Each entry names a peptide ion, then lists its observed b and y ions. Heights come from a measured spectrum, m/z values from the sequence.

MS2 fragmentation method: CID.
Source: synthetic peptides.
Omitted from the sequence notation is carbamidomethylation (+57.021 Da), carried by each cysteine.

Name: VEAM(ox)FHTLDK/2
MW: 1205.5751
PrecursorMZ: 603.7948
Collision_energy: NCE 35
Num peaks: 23
229.118 17 b2
262.140 8 y2
300.155 5 b3
366.163 2 b6²⁺
375.224 13 y3
416.687 4 b7²⁺
447.191 4 b4
454.221 4 y7²⁺
473.229 20 b8²⁺
476.271 13 y4
489.739 63 y8²⁺
530.742 13 b9²⁺
554.261 10 y9²⁺
594.259 100 b5
613.330 7 y5
731.318 7 b6
760.399 11 y6
832.366 9 b7
907.434 4 y7
945.450 9 b8
978.471 25 y8
1060.477 14 b9
1107.514 1 y9

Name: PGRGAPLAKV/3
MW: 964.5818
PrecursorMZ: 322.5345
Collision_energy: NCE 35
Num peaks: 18
118.086 13 y1
156.095 1 b3²⁺
184.606 4 b4²⁺
220.124 26 b5²⁺
246.181 6 y2
264.181 57 y5²⁺
268.651 28 b6²⁺
299.700 5 y6²⁺
311.183 43 b3
317.218 100 y3
360.711 23 b8²⁺
424.759 29 b9²⁺
430.302 13 y4
434.772 39 y9²⁺
439.241 35 b5
527.355 16 y5
649.378 6 b7
720.415 5 b8

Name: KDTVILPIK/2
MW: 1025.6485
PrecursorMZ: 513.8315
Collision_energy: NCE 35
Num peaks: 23
147.113 5 y1
222.626 2 b4²⁺
244.129 18 b2
260.197 5 y2
279.168 5 b5²⁺
335.710 2 b6²⁺
341.747 2 y6²⁺
345.177 6 b3
357.250 54 y3
384.237 15 b7²⁺
392.271 5 y7²⁺
440.779 3 b8²⁺
444.245 6 b4
449.784 100 y8²⁺
470.334 43 y4
557.329 29 b5
583.418 35 y5
670.413 35 b6
682.486 43 y6
767.466 11 b7
783.534 51 y7
880.550 45 b8
898.561 100 y8

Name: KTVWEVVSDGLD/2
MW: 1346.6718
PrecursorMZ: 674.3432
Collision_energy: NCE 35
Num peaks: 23
230.150 1 b2
247.129 2 y2
304.150 4 y3
329.218 4 b3
372.208 1 b6²⁺
419.177 5 y4
506.209 44 y5
515.298 14 b4
522.772 1 b9²⁺
551.282 28 b10²⁺
605.278 31 y6
607.824 100 b11²⁺
644.340 36 b5
704.346 15 y7
743.409 39 b6
833.389 9 y8
842.477 82 b7
929.509 15 b8
1019.468 10 y9
1044.536 13 b9
1101.557 37 b10
1118.536 2 y10
1214.642 3 b11

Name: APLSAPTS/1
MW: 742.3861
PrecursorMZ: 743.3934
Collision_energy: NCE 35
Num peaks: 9
282.181 6 b3
304.150 34 y3
369.213 9 b4
375.187 7 y4
440.250 100 b5
462.219 10 y5
575.304 2 y6
638.351 26 b7
672.356 13 y7

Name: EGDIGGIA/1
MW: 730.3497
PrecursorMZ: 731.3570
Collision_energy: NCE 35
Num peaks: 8
302.098 1 b3
317.182 2 y4
415.182 3 b4
430.266 2 y5
472.204 5 b5
529.225 11 b6
545.293 1 y6
642.309 100 b7

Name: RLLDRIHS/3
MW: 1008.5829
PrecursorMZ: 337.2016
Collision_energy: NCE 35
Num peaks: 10
106.050 8 y1
256.651 18 y4²⁺
270.192 5 b2
314.164 2 y5²⁺
327.706 35 b5²⁺
370.706 5 y6²⁺
384.248 25 b6²⁺
427.248 5 y7²⁺
452.777 100 b7²⁺
498.303 18 b4

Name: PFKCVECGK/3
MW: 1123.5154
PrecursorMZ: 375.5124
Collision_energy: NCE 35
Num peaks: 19
147.113 8 y1
187.115 3 b3²⁺
204.134 3 y2
245.128 8 b2
247.107 3 y4²⁺
267.131 5 b4²⁺
296.642 2 y5²⁺
316.665 6 b5²⁺
364.165 34 y3
381.186 1 b6²⁺
440.704 30 y7²⁺
461.202 2 b7²⁺
489.712 10 b8²⁺
493.208 26 y4
514.239 100 y8²⁺
533.254 2 b4
592.276 8 y5
752.307 17 y6
761.365 1 b6

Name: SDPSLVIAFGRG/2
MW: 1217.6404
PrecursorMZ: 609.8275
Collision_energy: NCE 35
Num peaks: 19
203.066 1 b2
232.140 2 y2
289.162 10 y3
436.230 22 y4
500.235 19 b5
507.267 28 y5
508.798 100 y10²⁺
566.311 5 y11²⁺
572.311 90 b11²⁺
599.304 15 b6
620.352 26 y6
712.388 21 b7
719.420 26 y7
783.425 23 b8
832.504 3 y8
919.536 2 y9
930.493 14 b9
987.515 4 b10
1016.589 4 y10

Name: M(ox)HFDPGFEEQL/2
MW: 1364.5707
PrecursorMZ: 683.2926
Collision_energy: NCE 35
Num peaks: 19
260.160 6 y2
285.102 3 b2
389.203 5 y3
424.673 3 b7²⁺
432.170 4 b3
489.195 9 b8²⁺
518.246 9 y4
547.197 68 b4
553.716 35 b9²⁺
617.745 100 b10²⁺
644.250 2 b5
665.314 15 y5
701.271 7 b6
819.388 50 y7
848.340 45 b7
934.415 3 y8
977.382 33 b8
1106.425 22 b9
1234.483 2 b10

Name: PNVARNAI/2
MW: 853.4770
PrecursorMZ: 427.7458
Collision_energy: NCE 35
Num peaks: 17
132.102 5 y1
203.139 2 y2
212.103 84 b2
269.658 2 b5²⁺
311.171 38 b3
317.182 2 y3
326.680 10 b6²⁺
362.198 82 b7²⁺
379.219 1 y7²⁺
382.208 6 b4
473.283 20 y4
538.310 8 b5
544.320 100 y5
643.389 93 y6
652.353 5 b6
723.390 16 b7
757.432 38 y7

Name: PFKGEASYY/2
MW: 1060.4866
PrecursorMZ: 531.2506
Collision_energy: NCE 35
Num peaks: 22
182.081 21 y1
215.626 3 b4²⁺
245.128 7 b2
280.147 5 b5²⁺
315.666 7 b6²⁺
345.145 36 y2
359.182 2 b7²⁺
373.223 12 b3
409.190 12 y7²⁺
430.245 10 b4
432.177 100 y3
440.714 67 b8²⁺
482.724 14 y8²⁺
503.214 67 y4
559.287 12 b5
630.325 28 b6
632.256 4 y5
689.278 6 y6
717.357 42 b7
817.373 32 y7
880.420 65 b8
964.441 13 y8

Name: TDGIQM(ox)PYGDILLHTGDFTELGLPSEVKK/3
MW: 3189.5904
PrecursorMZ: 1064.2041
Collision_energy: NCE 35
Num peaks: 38
515.246 2 b5
662.281 4 b6
674.380 2 y12²⁺
687.404 10 y6
760.404 1 y14²⁺
800.488 2 y7
810.928 2 y15²⁺
857.509 8 y8
879.457 6 y16²⁺
922.398 3 b8
935.999 7 y17²⁺
970.593 6 y9
992.541 14 y18²⁺
995.964 2 b18²⁺
1046.488 4 b19²⁺
1049.083 3 y19²⁺
1094.446 1 b10
1099.636 2 y10
1106.597 3 y20²⁺
1135.107 10 y21²⁺
1167.552 3 b21²⁺
1200.683 5 y11
1207.530 2 b11
1216.639 5 y22²⁺
1252.604 4 b23²⁺
1265.165 100 y23²⁺
1320.614 2 b12
1338.683 29 y24²⁺
1344.647 1 b25²⁺
1347.752 5 y12
1402.712 6 y25²⁺
1433.698 2 b13
1458.702 2 b27²⁺
1487.765 1 y27²⁺
1519.800 2 y14
1620.848 2 y15
1757.907 1 y16
1843.853 2 b17